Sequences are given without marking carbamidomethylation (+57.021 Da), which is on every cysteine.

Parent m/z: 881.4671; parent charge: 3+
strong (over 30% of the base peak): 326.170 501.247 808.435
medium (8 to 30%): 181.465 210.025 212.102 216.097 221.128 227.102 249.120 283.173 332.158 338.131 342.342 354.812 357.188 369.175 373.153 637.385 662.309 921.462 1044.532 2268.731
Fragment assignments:
y4	501.25
y7	808.44
internal-VPE	326.17
b10	921.46
internal-PVGD	369.18
b3	212.10
internal-SFP	332.16
internal-EP	227.10
internal-QS	216.10
Proposed sequence: GGPVGDEPLVPEVILQSFPPLPPCK
Confidence in the match: about even
Lower-ranked matches: -

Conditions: The origin of the sample is Mus musculus. Sample details: strain: C57BL/6J; material: testis; time: 8 weeks of age; extract: calmodulin immunoprecipitation eluate. Proteins were digested with trypsin. These spectra were measured on Q Exactive HF. Fragments with a clear isotope pattern were recalculated as singly charged ions.